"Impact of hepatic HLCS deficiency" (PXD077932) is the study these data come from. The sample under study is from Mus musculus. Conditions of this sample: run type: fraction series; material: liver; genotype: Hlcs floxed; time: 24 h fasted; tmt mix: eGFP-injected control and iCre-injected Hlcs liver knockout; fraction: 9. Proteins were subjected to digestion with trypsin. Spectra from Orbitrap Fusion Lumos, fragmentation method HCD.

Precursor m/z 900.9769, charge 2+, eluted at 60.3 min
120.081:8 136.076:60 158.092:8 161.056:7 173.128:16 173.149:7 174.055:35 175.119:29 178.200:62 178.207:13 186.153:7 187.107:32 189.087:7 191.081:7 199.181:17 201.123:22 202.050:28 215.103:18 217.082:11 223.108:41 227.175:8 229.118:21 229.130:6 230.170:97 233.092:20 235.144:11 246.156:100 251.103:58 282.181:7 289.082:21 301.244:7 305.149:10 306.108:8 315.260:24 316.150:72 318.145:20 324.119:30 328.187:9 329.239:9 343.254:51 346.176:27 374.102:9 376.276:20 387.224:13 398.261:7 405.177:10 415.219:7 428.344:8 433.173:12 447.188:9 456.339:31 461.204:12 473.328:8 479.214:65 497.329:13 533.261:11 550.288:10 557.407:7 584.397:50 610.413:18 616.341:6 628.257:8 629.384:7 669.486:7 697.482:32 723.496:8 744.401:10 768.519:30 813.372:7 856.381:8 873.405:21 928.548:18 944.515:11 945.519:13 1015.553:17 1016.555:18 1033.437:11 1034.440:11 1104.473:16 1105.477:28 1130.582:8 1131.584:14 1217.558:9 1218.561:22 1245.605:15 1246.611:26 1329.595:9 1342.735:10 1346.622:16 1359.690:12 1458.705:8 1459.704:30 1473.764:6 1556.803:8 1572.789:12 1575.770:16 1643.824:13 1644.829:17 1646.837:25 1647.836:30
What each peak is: y1 +R = 175.119, y2 +A = 246.156, y9 = 873.405, y10 +C[Carbamidomethyl] = 1033.437, y11 +A = 1104.473, y12 +L = 1217.558, y14 +LQ = 1458.705, b1 +[TMT6plex]-L = 343.254, b2 +L = 456.339, b3 +Q = 584.397, b4 +L = 697.482, b5 +A = 768.519, b6 +C[Carbamidomethyl] = 928.548, y1-NH3 = 158.092, y2-NH3 = 229.130, y9-NH3 = 856.381, a1 = 315.260, a2 = 428.344, a4 = 669.486, tag ion = 230.170, y10 iso1 = 1034.440
Leading candidate: [TMT6plex]-LLQLAC[Carbamidomethyl]PGTGEADAR
Certainty: confident
Chemical formula: C73[13C]4H130N21[15N]O25S; Calculated monoisotopic mass: 1799.9403 Da; Mass error: -0.6 ppm; Cleavages seen: 8 of 14; Neutral mass: 1799.939 Da